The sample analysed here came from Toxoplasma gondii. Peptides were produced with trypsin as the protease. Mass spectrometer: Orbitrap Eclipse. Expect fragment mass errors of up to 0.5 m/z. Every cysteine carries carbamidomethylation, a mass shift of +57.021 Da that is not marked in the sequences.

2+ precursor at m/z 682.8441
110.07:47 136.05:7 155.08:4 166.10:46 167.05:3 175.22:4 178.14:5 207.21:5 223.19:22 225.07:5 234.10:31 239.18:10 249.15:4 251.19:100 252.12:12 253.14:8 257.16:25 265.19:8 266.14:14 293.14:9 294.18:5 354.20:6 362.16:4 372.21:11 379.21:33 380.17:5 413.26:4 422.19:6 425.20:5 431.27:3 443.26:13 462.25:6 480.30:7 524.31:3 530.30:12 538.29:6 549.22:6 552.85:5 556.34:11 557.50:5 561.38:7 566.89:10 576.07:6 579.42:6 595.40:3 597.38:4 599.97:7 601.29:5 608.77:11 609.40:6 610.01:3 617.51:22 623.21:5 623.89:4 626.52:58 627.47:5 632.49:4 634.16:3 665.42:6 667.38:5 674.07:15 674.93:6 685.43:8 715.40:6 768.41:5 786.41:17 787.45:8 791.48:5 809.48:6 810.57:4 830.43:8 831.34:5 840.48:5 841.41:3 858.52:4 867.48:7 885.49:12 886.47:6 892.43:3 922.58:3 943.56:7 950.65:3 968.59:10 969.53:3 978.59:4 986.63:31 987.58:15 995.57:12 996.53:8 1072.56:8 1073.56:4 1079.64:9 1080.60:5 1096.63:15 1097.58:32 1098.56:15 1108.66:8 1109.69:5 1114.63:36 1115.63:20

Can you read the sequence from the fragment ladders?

The precursor ion (m/z 682.8441, charge 2+) has a neutral mass of 1363.674 Da.

y series, read from the C-terminus, beginning at water plus a proton (19.018):
y2 257.16: +238.14 = a gap (could be H + T, in either order)
y3 372.21: +115.05 = D
y4 443.26: +71.05 = A
y5 556.34: +113.08 = L/I
y6 685.43: +129.09 = E
y7 786.41: +100.98 = T
y8 885.49: +99.08 = V
y9 986.63: +101.14 = T
y10 1114.63: +128.00 = K/Q
End of the y ladder to MH+: 250.05 = a gap (could be H + L/I, or S + Y, in either order)

Beginning at a proton (1.007), read the b ions from the N-terminus:
b2 251.19: +250.18 = a gap (could be H + L/I, or S + Y, in either order)
b3 379.21: +128.02 = K/Q
b4 480.30: +101.09 = T
b5 579.42: +99.12 = V
b7 809.48: +230.06 = a gap (could be D + D, or E + T, or M + V, in either order)
b8 922.58: +113.10 = L/I
b 1108.66: +186.08 = a gap (could be W, or A + D, or E + G, or S + V, in either order)
Delta (MH+ - H2O - last b): 238.01 = a gap (could be H + T, in either order)

These singly charged ions give only part of the sequence: (250.18 Da)(K/Q)TVTELAD(238.14 Da). L = Leu or Ile.

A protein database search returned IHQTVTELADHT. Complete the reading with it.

250.18: IH, 250.143 by calculation
238.14: HT, 238.107 by calculation
Calculated mass 1363.673 Da; observed 1363.674 Da.

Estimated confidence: 0.99
Explained peaks: 110.07 -> imm(H); 223.19 -> a2; 239.18 -> y2-H2O; 251.19 -> b2; 257.16 -> y2; 354.20 -> y3-H2O; 362.16 -> b3-NH3; 372.21 -> y3; 379.21 -> b3; 380.17 -> b3 13C; 425.20 -> y4-H2O; 443.26 -> y4; 462.25 -> b4-H2O; 480.30 -> b4; 538.29 -> y5-H2O; 556.34 -> y5; 557.50 -> y5 13C; 561.38 -> b5-H2O; 579.42 -> b5; 617.51 -> y11-H2O^2; 626.52 -> y11^2; 667.38 -> y6-H2O; 674.07 -> precursor-H2O^2; 685.43 -> y6; 768.41 -> y7-H2O; 786.41 -> y7; 787.45 -> y7 13C; 791.48 -> b7-H2O; 809.48 -> b7; 810.57 -> b7 13C; 867.48 -> y8-H2O; 885.49 -> y8; 886.47 -> y8 13C; 922.58 -> b8; 968.59 -> y9-H2O; 969.53 -> y9-H2O 13C; 986.63 -> y9; 987.58 -> y9 13C; 1096.63 -> y10-H2O; 1097.58 -> y10-NH3; 1098.56 -> y10-NH3 13C; 1108.66 -> b10; 1109.69 -> b10 13C; 1114.63 -> y10; 1115.63 -> y10 13C